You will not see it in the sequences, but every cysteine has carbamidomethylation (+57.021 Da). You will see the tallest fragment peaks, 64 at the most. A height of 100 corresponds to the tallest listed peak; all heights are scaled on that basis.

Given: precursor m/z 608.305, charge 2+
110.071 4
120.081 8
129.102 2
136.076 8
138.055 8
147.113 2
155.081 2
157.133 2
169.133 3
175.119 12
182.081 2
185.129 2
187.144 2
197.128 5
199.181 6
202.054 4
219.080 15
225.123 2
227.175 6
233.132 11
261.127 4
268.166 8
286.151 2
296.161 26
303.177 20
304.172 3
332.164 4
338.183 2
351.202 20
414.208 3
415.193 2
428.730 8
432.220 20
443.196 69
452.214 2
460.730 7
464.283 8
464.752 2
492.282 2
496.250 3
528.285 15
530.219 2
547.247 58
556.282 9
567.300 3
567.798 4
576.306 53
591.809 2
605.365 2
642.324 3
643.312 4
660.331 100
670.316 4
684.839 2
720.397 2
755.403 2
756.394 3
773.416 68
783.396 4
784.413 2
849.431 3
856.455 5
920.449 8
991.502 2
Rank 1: [Gln->pyro-Glu]-QLAM[Oxidation]ILDEQR
Assignment confidence: very strong, 99%
Alternatives: n/a
Calculated monoisotopic mass: 1214.5965 Da
Matched intensity: 84%
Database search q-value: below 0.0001
Observed mass: 1214.595 Da
Residues the ladder does not order: Q1-L2
What each peak is: 660.331 is y5 | 443.196 is b4 | 773.416 is y6 | 547.247 is y4 | 576.306 is precursor-CH4SO(2+) | 296.161 is b3 | 303.177 is y2 | 432.220 is y3 | 528.285 is a5 | 219.080 is int(AM[Oxidation]) | 175.119 is y1 | 233.132 is int(M[Oxidation]I-CO) | 556.282 is b5 | 428.730 is y7-CH4SO(2+) | 920.449 is y7 | 268.166 is a3 | 460.730 is y7(2+) | 227.175 is int(IL) | 199.181 is int(IL-CO) | 856.455 is y7-CH4SO | 197.128 is a2 | 332.164 is int(LAM[Oxidation]) | 261.127 is int(M[Oxidation]I) | 642.324 is y5-H2O | 756.394 is y6-NH3 | 414.208 is y3-H2O | 496.250 is y8(2+) | 849.431 is b8-CH4SO | 492.282 is b5-CH4SO | 157.133 is int(LA-CO) | 605.365 is b6-CH4SO | 452.214 is y7-NH3(2+) | 185.129 is int(LA) | 530.219 is y4-NH3 | 755.403 is y6-H2O | 286.151 is y2-NH3 | 720.397 is b7-CH4SO | 415.193 is y3-NH3 | 225.123 is b2

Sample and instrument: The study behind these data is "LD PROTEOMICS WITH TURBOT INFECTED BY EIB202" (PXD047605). Species: Scophthalmus maximus. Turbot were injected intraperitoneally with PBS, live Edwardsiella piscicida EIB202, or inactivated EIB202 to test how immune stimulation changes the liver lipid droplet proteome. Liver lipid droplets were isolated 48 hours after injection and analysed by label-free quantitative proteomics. Recorded for this sample: material: liver lipid droplets; time: 48 hours post-injection; treatment: PBS injection (control). Digested with trypsin. The measurements used Q Exactive HF as the mass spectrometer and HCD for fragmentation.